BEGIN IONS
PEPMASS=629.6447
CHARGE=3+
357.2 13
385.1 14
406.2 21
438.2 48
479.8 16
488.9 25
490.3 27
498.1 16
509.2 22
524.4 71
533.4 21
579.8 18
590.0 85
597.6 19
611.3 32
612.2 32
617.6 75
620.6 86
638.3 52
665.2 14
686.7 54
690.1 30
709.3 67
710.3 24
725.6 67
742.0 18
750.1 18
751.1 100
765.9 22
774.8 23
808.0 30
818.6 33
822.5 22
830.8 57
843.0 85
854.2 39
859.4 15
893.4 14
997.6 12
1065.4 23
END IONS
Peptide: AVC[Carbamidomethyl]M[Oxidation]LSNTTAIAEAWAR[Label:13C(6)] (90%)
Mods: carbamidomethylation on C3, oxidation on M4 and a heavy SILAC label on R17
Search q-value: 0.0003
Measured neutral mass: 1885.912 Da
Stretches of unproven order: A1-V2, C3-A10
Fragment assignments: 438.2 = y3; 488.9 = b9-H2O(2+) or y9-H2O(2+); 498.1 = y9(2+) or b9(2+); 509.2 = y4; 524.4 = b10-H2O(2+); 533.4 = b10(2+); 590.0 = b11(2+); 638.3 = y5; 690.1 = b13(2+); 709.3 = y6; 710.3 = y6 isotope; 725.6 = b14(2+); 818.6 = b15(2+); 822.5 = y7; 854.2 = b16(2+); 859.4 = y15(2+); 893.4 = b8 or y8; 1065.4 = b10

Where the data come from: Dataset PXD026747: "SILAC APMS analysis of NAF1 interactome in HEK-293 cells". Sampled organism(s): Homo sapiens. The sample: strain: Flp-In T-REx 293; material: cells; time: 3 h induction. Enzyme used for proteolysis: trypsin. Spectra from LTQ Orbitrap Elite. Fragment masses are of low resolution, good to about 0.5 m/z.